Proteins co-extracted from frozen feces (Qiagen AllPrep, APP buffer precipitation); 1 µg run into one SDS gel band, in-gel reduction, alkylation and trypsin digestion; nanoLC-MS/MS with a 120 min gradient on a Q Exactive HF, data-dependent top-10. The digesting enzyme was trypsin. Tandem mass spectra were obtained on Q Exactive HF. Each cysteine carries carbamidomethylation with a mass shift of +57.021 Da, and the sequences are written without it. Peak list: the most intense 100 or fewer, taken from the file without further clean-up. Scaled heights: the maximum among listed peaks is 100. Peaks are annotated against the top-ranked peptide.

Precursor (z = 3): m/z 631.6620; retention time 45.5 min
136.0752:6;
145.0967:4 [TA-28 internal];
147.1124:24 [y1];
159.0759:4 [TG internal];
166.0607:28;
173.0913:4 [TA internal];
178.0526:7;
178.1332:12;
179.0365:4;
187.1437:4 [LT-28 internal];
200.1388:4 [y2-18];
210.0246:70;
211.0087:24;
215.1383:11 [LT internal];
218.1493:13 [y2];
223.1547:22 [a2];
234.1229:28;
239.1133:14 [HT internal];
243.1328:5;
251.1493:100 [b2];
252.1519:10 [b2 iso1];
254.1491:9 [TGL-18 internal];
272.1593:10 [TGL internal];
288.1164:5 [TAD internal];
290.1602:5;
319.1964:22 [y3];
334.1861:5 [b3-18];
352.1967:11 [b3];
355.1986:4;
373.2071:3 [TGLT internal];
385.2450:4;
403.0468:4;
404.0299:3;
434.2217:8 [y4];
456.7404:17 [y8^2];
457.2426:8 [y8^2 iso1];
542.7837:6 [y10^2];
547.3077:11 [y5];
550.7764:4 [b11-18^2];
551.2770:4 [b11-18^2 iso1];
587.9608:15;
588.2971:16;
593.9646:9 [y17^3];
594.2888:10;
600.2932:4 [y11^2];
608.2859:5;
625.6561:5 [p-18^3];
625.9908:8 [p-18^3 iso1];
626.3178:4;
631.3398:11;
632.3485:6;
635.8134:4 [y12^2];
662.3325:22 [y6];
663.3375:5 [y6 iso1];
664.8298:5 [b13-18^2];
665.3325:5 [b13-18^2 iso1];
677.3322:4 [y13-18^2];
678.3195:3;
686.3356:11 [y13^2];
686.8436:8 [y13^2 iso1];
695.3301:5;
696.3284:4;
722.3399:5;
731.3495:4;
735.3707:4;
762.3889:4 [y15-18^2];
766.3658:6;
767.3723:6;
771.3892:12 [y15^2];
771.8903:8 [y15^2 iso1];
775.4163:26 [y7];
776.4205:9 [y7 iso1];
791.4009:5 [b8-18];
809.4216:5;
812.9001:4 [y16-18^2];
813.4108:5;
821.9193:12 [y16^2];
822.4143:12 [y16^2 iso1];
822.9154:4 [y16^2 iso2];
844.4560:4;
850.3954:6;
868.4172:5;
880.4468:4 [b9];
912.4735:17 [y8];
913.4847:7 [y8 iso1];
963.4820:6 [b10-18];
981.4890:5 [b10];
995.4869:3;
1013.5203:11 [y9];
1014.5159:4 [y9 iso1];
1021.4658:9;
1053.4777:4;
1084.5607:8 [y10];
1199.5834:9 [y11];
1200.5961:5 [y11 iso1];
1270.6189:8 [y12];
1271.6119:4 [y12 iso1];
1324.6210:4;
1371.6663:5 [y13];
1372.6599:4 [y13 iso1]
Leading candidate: LHTGLTADATHLDIDTAK
Certainty: 0.99
Modifications: none
Formula: C81H133N23O29
Calculated monoisotopic mass: 1891.9640 Da
Backbone bonds with an ion: 16 of 17
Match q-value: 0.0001